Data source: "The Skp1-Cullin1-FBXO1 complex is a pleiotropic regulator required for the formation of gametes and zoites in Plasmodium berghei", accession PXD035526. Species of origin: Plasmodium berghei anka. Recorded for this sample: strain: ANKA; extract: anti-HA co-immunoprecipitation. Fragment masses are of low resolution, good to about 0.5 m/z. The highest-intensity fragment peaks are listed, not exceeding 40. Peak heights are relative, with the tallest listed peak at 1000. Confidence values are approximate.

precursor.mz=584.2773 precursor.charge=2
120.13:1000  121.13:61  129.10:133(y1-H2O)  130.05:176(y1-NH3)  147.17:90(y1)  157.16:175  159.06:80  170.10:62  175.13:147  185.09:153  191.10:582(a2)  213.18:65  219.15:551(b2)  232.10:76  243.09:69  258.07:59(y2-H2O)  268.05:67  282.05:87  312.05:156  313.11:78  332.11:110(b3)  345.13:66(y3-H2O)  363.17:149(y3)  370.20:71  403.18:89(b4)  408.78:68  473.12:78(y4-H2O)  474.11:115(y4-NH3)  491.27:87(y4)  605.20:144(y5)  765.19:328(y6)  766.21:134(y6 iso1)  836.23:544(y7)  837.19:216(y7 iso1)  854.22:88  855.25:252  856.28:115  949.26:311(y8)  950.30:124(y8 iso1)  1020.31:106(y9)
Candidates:
* FALAC[Carbamidomethyl]NQSEK: 99%
Modified residues: carbamidomethylation on C5
Formula: C49H78N14O17S
Theoretical neutral mass: 1166.5390 Da
Precursor error: +0.9 ppm
Precursor neutral mass: 1166.540 Da